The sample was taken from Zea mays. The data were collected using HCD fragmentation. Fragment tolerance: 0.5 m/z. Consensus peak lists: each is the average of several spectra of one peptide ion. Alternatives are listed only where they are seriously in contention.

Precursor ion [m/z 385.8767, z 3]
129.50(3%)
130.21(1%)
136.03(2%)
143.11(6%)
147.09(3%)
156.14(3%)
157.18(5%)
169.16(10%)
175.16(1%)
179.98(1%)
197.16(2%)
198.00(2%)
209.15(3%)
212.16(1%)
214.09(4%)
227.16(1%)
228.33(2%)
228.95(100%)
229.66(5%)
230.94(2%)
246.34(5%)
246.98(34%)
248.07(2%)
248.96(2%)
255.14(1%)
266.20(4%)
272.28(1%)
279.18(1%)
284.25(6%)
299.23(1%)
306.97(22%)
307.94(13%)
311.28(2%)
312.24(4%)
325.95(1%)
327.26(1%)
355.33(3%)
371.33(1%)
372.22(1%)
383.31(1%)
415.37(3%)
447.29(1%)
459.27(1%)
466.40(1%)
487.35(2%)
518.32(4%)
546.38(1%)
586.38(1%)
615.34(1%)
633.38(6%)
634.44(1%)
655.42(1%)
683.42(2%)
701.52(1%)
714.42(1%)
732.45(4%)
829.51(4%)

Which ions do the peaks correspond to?
y3-H2O++ at 169.16; b2 at 143.11; y2 at 284.25; y5 at 633.38; y2-H2O at 266.20; b3 at 214.09; y7 at 829.51; y6 at 732.45; y4 at 518.32; y7++ at 415.37; y1 at 147.09; y3 at 355.33; imm Y at 136.03; y5 isotope at 634.44

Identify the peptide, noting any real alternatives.
AAALPVDYAHK
How sure: confident
Lower-ranked matches: none found